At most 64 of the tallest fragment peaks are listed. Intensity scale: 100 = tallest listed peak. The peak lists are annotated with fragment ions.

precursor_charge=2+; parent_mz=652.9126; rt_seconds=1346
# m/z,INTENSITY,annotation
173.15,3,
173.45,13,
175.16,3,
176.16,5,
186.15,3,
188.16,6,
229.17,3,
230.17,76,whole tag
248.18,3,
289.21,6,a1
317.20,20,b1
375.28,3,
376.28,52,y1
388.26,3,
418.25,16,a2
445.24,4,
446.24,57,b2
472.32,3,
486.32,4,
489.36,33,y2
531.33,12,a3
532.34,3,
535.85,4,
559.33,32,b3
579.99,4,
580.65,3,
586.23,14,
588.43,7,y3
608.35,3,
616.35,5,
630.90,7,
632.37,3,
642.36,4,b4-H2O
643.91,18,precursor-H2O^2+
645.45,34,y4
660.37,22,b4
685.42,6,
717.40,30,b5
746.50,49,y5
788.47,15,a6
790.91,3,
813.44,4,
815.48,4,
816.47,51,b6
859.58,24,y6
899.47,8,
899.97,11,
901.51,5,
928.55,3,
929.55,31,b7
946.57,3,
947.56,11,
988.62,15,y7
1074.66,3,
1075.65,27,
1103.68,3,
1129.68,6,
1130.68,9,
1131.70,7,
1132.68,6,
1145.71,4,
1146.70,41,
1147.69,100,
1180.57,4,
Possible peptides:
1) [+229.1629]-SEITGVIK[+229.1629] [very high, 99%]
Formula: C53[13C]8H107N11[15N]2O17; Error: -0.8 ppm; Bonds covered: 7 of 7

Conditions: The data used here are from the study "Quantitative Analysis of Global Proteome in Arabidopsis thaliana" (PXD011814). Organism of origin: Arabidopsis thaliana. Experimental condition: material: seedling. Proteolysis was carried out with trypsin. MS instrument: Q Exactive | fragmentation: HCD.